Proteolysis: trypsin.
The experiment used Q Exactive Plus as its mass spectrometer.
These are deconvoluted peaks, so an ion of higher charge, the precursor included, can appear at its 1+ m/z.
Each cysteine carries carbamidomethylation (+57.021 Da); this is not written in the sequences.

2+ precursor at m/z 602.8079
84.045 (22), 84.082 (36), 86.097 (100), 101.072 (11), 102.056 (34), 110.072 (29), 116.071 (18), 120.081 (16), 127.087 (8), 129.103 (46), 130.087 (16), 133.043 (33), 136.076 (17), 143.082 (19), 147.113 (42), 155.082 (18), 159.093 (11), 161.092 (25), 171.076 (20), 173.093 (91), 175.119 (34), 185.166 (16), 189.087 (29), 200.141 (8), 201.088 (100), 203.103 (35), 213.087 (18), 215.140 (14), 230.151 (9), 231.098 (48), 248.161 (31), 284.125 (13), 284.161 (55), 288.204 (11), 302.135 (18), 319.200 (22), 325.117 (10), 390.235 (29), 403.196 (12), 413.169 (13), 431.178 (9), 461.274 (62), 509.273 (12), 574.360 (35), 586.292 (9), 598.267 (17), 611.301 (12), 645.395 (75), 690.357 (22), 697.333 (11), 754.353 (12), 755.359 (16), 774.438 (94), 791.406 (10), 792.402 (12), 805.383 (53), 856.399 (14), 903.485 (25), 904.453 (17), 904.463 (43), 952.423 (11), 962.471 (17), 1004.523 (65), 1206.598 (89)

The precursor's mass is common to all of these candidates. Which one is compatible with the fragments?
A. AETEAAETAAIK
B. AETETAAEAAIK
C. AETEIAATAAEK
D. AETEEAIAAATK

The answer is D.

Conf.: firm, 99%
Peak assignments:
201.088 → b2
86.097 → Imm-L/I
774.438 → y8
173.093 → a2
645.395 → y7
1004.523 → y10
461.274 → y5
231.098 → internal ET
129.103 → y1-H2O
147.113 → y1
84.082 → Imm-K-NH3
574.360 → y6
203.103 → internal ET-CO
102.056 → Imm-E
248.161 → y2
390.235 → y4
903.485 → y9
84.045 → Imm-E-H2O
319.200 → y3
143.082 → internal AA
302.135 → b3
213.087 → internal ET-H2O
130.087 → y1-NH3
284.125 → b3-H2O
413.169 → b4-H2O
431.178 → b4
230.151 → y2-H2O